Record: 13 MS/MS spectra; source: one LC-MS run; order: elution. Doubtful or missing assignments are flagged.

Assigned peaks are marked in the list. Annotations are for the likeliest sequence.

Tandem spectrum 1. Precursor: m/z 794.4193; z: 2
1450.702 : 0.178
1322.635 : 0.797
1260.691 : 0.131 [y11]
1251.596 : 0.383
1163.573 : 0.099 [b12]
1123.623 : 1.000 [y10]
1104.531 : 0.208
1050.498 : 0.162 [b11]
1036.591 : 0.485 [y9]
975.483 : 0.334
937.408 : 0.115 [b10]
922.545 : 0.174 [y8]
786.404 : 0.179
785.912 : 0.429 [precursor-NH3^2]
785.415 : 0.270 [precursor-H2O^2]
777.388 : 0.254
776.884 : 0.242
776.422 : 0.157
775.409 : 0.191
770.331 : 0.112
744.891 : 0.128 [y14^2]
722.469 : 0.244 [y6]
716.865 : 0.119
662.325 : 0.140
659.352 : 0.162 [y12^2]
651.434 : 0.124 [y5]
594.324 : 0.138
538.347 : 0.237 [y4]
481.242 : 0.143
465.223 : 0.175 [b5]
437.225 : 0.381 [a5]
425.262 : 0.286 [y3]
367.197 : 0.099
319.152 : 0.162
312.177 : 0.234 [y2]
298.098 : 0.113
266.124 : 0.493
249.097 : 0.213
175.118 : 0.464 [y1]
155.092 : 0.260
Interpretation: VGNGHSNEAALILHR
Certainty: 99%
Calculated monoisotopic mass: 1586.8277 Da
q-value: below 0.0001
From protein: Alpha-mannosidase 2 (MAN2A1, Q16706)
Protein's organism: Homo sapiens
Probably mixed in: HQAFEAELSANQSR [z=2] - b2 266.12, y6 662.33, y7 775.41, y9 975.48, y10 1104.53, y11 1251.60, y12 1322.64, y13 1450.70

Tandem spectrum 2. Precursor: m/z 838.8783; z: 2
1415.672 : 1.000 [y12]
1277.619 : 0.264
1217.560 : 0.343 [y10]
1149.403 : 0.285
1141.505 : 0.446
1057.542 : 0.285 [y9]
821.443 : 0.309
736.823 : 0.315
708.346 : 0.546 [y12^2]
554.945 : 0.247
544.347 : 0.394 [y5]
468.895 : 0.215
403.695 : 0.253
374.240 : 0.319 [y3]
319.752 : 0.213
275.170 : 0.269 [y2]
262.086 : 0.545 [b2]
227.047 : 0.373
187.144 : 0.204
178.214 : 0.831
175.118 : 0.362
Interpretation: TC(cam)PTC(cam)NDFHGLVQK
Certainty: 90%
Calculated monoisotopic mass: 1675.7447 Da
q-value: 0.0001
From protein: Protein kinase C-binding protein NELL2 (NELL2, Q99435)
Protein's organism: Homo sapiens

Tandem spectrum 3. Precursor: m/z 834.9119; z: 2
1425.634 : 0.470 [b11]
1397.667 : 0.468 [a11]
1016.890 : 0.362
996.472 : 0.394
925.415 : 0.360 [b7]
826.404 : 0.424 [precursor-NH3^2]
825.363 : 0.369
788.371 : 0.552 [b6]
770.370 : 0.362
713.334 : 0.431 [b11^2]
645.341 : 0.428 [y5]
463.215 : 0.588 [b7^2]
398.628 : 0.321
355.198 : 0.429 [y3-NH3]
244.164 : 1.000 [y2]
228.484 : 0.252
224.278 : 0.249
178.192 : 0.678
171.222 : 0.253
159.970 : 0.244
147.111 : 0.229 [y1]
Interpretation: ERLEEMHVLC(cam)QPK
Certainty: 90%
Calculated monoisotopic mass: 1667.8123 Da
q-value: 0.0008
From protein: EGF domain-specific O-linked N-acetylglucosamine transferase (EOGT, Q5NDL2)
Protein's organism: Homo sapiens

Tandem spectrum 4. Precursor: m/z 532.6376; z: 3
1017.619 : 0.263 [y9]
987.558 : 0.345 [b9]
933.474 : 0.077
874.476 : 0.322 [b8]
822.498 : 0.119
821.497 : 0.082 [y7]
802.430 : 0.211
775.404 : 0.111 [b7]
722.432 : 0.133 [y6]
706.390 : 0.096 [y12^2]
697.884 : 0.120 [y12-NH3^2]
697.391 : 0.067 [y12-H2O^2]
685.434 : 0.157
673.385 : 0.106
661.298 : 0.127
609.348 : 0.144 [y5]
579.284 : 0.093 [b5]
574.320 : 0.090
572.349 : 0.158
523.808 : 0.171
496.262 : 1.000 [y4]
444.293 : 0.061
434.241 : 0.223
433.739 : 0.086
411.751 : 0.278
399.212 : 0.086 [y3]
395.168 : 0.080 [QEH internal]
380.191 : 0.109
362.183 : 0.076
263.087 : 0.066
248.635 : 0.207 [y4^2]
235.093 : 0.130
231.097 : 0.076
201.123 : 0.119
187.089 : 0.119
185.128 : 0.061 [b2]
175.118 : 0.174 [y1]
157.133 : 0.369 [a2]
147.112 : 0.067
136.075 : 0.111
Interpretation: AIQEHPVVLLPSHR
Certainty: 99%
Calculated monoisotopic mass: 1594.8944 Da
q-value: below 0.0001
From protein: Dihydroxyacetone phosphate acyltransferase (GNPAT, O15228)
Protein's organism: Homo sapiens
Probably mixed in: MMEVAAADVK [z=2] - y1 147.11, b2 263.09, y6 574.32, y7 673.39, y8 802.43, y9 933.47

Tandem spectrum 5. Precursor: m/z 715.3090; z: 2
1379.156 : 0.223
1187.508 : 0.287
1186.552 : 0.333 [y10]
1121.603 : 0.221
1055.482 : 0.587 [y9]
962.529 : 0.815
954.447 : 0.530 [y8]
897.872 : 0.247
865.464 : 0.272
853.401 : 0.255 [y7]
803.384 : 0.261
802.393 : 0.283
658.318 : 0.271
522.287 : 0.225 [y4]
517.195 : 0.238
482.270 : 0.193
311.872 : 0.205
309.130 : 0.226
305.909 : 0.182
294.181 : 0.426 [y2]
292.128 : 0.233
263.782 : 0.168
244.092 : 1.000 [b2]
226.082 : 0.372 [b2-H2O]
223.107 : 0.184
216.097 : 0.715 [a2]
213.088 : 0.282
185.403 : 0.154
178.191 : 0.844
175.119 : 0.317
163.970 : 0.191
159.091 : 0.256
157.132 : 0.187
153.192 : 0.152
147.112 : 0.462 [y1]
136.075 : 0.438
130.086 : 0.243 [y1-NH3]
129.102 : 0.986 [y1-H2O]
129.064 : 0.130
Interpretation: NEMTTTDDLDFK
Certainty: 99%
Calculated monoisotopic mass: 1428.6079 Da
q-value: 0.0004
From protein: Inactive carboxypeptidase-like protein X2 (CPXM2, Q8N436)
Protein's organism: Homo sapiens

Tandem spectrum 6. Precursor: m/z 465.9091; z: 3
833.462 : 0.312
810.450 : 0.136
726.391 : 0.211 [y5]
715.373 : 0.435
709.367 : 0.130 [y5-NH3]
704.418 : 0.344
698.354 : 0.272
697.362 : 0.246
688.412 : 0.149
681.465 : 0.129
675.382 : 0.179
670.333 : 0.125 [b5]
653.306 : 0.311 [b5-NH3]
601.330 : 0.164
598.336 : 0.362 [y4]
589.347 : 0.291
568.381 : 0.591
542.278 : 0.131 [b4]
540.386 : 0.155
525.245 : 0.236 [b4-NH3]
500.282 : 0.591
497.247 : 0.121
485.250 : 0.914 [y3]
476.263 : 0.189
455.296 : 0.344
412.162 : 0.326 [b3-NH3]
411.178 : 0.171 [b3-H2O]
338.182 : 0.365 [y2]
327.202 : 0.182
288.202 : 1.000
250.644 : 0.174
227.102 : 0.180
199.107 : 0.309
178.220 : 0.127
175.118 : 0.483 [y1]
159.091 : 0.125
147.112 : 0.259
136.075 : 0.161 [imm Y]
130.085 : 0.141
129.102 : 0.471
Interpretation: QYHLQQLFYR
Certainty: 99%
Calculated monoisotopic mass: 1394.7095 Da
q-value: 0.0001
From protein: Zinc transporter ZIP6 (SLC39A6, Q13433)
Protein's organism: Homo sapiens

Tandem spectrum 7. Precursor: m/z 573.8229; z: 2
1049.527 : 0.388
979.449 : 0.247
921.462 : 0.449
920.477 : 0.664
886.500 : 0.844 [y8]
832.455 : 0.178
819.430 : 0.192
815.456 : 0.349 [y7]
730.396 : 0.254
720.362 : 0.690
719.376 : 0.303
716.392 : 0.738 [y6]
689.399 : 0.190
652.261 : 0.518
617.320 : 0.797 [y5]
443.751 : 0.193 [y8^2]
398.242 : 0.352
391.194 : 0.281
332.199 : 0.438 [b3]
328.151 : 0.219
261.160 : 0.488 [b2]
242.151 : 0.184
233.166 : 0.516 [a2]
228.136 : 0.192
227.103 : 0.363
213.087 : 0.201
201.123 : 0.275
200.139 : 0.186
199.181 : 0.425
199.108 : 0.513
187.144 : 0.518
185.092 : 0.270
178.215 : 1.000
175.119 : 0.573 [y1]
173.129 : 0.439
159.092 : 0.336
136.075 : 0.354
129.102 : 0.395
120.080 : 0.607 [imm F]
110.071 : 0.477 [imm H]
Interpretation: LFAVVHFASR
Certainty: 99%
Calculated monoisotopic mass: 1145.6346 Da
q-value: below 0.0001
From protein: Large ribosomal subunit protein bL21m (MRPL21, Q7Z2W9)
Protein's organism: Homo sapiens

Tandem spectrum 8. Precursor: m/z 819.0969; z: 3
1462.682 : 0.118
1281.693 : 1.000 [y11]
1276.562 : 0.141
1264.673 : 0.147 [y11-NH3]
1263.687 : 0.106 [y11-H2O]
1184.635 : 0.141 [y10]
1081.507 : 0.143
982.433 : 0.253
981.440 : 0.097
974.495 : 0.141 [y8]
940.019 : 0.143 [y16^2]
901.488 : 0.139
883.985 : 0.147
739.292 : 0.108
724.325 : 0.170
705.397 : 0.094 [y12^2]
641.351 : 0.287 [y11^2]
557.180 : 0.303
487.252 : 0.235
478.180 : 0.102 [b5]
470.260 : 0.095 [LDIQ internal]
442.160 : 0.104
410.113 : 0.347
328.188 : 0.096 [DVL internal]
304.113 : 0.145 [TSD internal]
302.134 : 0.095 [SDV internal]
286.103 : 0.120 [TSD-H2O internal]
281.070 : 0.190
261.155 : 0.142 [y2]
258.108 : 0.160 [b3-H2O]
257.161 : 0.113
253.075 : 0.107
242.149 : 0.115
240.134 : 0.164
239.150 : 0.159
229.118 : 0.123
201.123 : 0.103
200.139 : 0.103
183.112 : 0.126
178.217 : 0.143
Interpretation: SSTSDVLDIQKPPLSHQTFLNK
Certainty: 90%
Calculated monoisotopic mass: 2454.2755 Da
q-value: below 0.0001
From protein: Tyrosine-protein phosphatase non-receptor type 13 (PTPN13, Q12923)
Protein's organism: Homo sapiens

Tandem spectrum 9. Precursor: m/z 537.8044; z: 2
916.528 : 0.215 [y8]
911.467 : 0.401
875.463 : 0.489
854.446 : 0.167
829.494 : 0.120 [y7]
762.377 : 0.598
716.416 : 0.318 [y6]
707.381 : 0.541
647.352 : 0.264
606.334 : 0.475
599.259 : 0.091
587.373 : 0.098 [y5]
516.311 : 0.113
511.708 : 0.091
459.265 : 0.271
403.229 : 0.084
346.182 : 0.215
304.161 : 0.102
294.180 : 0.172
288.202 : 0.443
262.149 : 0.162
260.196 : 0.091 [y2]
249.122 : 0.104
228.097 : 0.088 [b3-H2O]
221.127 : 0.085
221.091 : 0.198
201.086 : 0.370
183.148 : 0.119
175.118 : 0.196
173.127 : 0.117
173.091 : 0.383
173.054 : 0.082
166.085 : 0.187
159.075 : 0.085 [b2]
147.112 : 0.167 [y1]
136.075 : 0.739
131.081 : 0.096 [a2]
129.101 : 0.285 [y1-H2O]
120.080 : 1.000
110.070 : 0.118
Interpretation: ASSLEDLVLK
Certainty: 90%
Calculated monoisotopic mass: 1073.5968 Da
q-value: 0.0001
From protein: Superkiller complex protein 2 (SKIC2, Q15477)
Protein's organism: Homo sapiens
Probably mixed in: YGFTFLGNR [z=2] - y1 175.12, b2 221.09, y3 346.18, y4 459.27, y5 606.33, y6 707.38, y7 854.45, y8 911.47

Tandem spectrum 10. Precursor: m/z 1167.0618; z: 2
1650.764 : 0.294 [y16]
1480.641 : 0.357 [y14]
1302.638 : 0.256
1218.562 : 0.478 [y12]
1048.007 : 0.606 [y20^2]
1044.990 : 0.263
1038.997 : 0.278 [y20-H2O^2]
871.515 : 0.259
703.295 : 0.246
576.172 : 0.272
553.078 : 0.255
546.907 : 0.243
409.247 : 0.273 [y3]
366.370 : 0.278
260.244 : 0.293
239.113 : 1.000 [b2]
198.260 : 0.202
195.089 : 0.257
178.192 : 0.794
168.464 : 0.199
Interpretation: THPSIFGIFDGHGGETAAEYVK
Certainty: 60%

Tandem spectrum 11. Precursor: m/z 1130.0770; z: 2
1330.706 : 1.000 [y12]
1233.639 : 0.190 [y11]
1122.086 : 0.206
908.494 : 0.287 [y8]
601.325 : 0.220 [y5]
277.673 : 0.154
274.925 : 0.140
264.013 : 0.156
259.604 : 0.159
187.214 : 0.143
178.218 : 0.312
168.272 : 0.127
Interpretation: TEVEVEELPPIDHGIPITDR
Certainty: 60%

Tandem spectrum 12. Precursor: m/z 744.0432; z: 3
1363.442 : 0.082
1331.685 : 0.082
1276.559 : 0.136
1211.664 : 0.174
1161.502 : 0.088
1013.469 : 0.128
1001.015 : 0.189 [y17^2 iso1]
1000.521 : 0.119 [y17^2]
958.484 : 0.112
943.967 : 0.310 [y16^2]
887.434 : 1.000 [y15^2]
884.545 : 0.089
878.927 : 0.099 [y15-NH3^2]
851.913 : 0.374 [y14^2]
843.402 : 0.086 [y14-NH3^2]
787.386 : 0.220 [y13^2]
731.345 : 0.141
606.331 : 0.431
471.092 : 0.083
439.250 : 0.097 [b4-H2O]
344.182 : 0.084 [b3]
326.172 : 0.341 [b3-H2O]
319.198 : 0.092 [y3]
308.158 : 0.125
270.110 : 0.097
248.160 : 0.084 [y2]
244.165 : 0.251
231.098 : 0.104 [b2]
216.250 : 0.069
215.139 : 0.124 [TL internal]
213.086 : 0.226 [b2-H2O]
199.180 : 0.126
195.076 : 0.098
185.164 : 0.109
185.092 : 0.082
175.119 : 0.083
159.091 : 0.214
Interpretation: ETLIAEIEELDRQNQEATK
Certainty: 90%
Calculated monoisotopic mass: 2229.1125 Da
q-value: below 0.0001
From protein: Thyroid receptor-interacting protein 11 (TRIP11, Q15643)
Protein's organism: Homo sapiens

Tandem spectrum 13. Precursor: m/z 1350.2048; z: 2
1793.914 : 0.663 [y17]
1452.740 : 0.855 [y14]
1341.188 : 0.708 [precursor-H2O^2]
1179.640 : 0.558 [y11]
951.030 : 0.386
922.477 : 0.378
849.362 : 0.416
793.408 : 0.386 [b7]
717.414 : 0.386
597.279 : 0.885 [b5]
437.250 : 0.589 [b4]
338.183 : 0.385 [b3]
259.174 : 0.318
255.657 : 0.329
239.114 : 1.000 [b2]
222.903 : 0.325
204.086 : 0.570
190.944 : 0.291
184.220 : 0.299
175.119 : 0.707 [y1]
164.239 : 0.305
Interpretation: HTVVC(cam)PVIDIISADTLAYSSSPVVR
Certainty: 90%
Calculated monoisotopic mass: 2698.4000 Da
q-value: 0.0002
From protein: Polypeptide N-acetylgalactosaminyltransferase 11 (GALNT11, Q8NCW6)
Protein's organism: Homo sapiens

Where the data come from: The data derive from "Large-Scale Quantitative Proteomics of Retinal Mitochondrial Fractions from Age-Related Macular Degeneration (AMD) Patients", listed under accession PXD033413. The sample derives from Homo sapiens. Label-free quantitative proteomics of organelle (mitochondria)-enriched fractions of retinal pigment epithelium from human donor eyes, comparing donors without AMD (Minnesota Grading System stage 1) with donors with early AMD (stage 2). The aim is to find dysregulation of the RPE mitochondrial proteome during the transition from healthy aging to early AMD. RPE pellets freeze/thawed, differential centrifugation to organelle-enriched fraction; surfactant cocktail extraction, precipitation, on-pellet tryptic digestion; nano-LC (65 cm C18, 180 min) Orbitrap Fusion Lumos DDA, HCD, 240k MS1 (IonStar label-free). Sample details: material: retinal pigment epithelium, organelle-enriched fraction; clinical group: no AMD (Minnesota Grading System stage 1). Cleavage enzyme: trypsin. For these measurements the instrument was Orbitrap Fusion Lumos.